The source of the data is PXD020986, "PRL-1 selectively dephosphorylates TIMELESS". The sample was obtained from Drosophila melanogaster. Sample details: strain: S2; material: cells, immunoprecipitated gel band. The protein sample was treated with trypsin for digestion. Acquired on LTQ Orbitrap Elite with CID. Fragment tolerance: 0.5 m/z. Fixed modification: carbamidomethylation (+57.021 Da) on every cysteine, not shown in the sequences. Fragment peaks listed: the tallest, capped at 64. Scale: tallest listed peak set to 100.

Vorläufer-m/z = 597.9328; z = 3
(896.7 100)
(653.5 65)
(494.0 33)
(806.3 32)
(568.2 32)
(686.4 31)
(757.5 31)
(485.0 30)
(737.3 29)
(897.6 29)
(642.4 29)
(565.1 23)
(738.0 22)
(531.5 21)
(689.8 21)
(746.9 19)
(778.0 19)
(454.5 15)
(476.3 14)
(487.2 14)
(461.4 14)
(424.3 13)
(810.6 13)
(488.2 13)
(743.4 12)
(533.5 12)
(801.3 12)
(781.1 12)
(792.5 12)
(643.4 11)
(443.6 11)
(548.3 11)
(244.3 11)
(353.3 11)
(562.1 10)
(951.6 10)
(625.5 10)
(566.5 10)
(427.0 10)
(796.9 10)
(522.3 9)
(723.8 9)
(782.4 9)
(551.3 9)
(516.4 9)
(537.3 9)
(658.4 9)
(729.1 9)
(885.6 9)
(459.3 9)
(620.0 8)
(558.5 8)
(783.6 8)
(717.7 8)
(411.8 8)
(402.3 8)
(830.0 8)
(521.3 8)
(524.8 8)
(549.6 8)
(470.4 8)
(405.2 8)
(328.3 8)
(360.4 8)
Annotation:
y13^2	653.5
y10^2	494.0
b8	806.3
b6-H2O or y5-NH3	568.2
y7	757.5
y10-H2O^2	485.0
y6	642.4
b9^2	454.5
b5	487.2
y16^2	810.6
y9^2	443.6
y9	885.6
y3	360.4
Ranking:
* GDQGEVGYTGADGPQGQR (very high, 99%)
Modifications: none
Formula: C72H110N24O30
Calculated mass: 1790.7820 Da
Cleavages seen: 7 of 17
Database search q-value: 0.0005
Taxon: Drosophila melanogaster